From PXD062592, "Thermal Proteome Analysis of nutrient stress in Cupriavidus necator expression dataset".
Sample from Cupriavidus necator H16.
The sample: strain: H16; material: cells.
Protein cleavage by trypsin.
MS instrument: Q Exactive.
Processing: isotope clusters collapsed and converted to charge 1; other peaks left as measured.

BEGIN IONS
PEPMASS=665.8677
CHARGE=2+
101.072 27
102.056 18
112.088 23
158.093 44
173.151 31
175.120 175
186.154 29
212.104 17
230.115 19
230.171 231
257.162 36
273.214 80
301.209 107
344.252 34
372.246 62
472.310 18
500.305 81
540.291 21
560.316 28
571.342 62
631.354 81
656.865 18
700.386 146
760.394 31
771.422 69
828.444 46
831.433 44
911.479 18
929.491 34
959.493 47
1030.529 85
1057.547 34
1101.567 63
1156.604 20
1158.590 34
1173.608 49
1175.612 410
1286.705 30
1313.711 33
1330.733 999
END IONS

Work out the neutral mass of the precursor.
That works out to 1329.721 Da: (m/z − 1.00728) × 2.

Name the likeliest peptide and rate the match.
1. (tmt)-AAQAEAGTQVR (0.99)

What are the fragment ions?
p	1330.733
tag ion	230.171
y1	175.120
b5	700.386
b1	301.209
y10	1030.529
y6	631.354
b3	500.305
a1	273.214
b6	771.422
b2	372.246
b4	571.342
y9	959.493
b7	828.444
y1-NH3	158.093
y8	831.433
y2-NH3	257.162
b8	929.491
a2	344.252
b9	1057.547
y7	760.394
y5	560.316
imm. Q	101.072
imm. R-NH3	112.088
int. TQ	230.115
b8-H2O	911.479
a3	472.310
p-H2O 2+	656.865
imm. E	102.056
int. TQ-H2O	212.104

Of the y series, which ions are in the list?
y1, y5, y6, y7, y8, y9 and y10.

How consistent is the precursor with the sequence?
m/z (calc) = 665.8675; error = +0.4 ppm.

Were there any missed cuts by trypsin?
None.

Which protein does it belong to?
NAD(P)H-dependent oxidoreductase (H16_A1676, Q0KB16), residues 23 to 33.